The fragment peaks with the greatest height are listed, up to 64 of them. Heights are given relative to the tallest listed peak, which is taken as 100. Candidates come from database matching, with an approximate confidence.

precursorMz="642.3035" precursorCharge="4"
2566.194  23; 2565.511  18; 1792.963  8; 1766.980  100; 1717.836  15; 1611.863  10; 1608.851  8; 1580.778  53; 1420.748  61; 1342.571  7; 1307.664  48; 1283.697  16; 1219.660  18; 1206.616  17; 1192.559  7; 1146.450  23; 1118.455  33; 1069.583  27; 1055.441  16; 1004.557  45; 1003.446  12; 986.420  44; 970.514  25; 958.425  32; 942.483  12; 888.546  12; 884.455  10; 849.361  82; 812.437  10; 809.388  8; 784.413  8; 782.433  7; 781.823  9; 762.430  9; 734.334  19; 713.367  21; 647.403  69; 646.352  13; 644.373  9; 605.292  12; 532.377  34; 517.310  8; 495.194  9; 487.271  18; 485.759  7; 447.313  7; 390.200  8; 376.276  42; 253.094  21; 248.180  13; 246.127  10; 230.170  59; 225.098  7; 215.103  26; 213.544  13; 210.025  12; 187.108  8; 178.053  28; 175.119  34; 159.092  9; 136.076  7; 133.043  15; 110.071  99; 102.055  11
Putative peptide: [TMT6plex]-C[Carbamidomethyl]SQEDHC[Carbamidomethyl]LTSDLEDDRK[TMT6plex]
Chance of being right: 99%
Other possibilities: n/a
Modified residues: a TMT 6/10/11-plex tag on the N-terminus, carbamidomethylation on C1, carbamidomethylation on C7 and a TMT 6/10/11-plex tag on K17
Formula: C97[13C]8H170N28[15N]2O40S2
Calculated mass: 2565.1841 Da
Error: +0.3 ppm
Bonds covered: 13 of 16
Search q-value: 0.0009
Taxon: Homo sapiens
Fragment annotation: 102.06 (imm(E)), 110.07 (imm(H)), 133.04 (imm(C(cam))), 225.10 (internal DH-CO), 230.17 (tag ion), 253.09 (internal DH), 376.28 (y1), 390.20 (b1), 532.38 (y2), 605.29 (b3), 647.40 (y3), 734.33 (b4), 762.43 (y4), 781.82 (b11²⁺), 849.36 (b5), 958.43 (a6), 986.42 (b6), 1004.56 (y6), 1118.46 (a7), 1146.45 (b7), 1206.62 (y8), 1307.66 (y9), 1342.57 (b9-H2O), 1420.75 (y10), 1580.78 (y11), 1717.84 (y12), 2566.19 (precursor)

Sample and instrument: Organism of origin: Homo sapiens. Sample conditions: material: esophageal biopsy; multiplexed: Barrett's esophagus, paired adjacent normal and non-Barrett's control biopsies. The peptides result from digestion with trypsin. Instrument for these spectra: Q Exactive HF-X. The software merged each recognised isotope cluster into one peak at charge 1.